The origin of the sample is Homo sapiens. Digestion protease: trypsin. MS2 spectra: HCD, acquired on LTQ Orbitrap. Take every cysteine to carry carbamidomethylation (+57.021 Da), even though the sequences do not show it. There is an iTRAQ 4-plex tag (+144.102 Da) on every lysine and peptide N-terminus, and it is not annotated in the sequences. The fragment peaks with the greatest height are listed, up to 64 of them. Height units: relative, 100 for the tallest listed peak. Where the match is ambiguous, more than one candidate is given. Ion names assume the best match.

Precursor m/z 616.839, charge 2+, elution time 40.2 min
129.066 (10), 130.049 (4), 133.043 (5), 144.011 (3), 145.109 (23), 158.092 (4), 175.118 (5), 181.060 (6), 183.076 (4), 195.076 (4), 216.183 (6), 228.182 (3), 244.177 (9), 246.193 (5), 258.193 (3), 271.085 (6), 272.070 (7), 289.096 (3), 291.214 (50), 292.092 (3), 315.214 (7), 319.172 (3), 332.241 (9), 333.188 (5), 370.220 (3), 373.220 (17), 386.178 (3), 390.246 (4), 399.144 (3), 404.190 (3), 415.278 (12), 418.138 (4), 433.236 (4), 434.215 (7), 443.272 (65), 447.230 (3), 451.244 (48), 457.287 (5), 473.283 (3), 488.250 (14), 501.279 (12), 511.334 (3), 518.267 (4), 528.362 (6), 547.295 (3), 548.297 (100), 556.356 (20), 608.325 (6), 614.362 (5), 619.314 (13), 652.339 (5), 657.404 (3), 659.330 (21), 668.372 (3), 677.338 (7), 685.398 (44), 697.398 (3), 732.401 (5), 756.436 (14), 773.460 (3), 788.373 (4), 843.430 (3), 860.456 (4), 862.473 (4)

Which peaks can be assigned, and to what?
145.109 whole tag
158.092 y1-NH3
175.118 y1
258.193 b1
333.188 y3
373.220 b2
447.230 y4
473.283 a3
488.250 y9^2
501.279 b3
518.267 y5
608.325 precursor-NH3^2
614.362 b4
619.314 y6
697.398 b5-H2O
732.401 y7
843.430 y8-NH3
860.456 y8

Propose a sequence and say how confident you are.
LDQLTANSAR - high

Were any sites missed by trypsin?
No.

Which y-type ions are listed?
y1, y3, y4, y5, y6, y7, y8 and y9.

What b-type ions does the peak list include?
b1, b2, b3 and b4.

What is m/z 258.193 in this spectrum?
The ion b1 gives the peak at m/z 258.193; it corresponds to the first residue (L), charge 1+.